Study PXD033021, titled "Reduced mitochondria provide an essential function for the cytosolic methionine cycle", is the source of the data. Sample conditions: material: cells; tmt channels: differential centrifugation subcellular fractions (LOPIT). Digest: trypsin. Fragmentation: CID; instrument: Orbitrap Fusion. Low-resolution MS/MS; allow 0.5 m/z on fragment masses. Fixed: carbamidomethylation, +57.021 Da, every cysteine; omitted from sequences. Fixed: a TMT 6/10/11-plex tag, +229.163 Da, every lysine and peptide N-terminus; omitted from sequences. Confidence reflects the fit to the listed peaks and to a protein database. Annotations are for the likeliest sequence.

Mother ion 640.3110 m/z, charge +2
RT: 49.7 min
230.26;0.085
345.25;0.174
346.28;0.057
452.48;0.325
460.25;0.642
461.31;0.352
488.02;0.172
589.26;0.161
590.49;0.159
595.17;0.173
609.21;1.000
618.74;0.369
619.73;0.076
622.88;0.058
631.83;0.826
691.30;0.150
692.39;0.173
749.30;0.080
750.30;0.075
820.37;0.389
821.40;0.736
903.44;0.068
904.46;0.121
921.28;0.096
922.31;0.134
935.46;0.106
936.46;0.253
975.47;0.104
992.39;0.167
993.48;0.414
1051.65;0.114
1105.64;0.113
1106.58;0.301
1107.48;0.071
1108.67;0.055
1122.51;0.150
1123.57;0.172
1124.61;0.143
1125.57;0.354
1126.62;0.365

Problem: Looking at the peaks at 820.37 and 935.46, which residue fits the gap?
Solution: Spacing 115.09 -> aspartate (D), residue mass 115.03.

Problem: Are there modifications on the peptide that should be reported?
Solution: Nope.

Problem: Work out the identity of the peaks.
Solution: {"691.30": "y6", "820.37": "y7 +E", "935.46": "y8 +D", "345.25": "b1 +D", "589.26": "b3 +DE", "749.30": "b4 +C", "921.28": "b6 +AT", "992.39": "b7 +A", "903.44": "b6-H2O", "460.25": "y4 or b2"}

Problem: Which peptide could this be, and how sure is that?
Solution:
* DDECATAIR 0.99

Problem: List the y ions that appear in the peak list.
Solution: y6, y7 and y8.

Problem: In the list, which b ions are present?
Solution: b1, b3, b4, b6 and b7.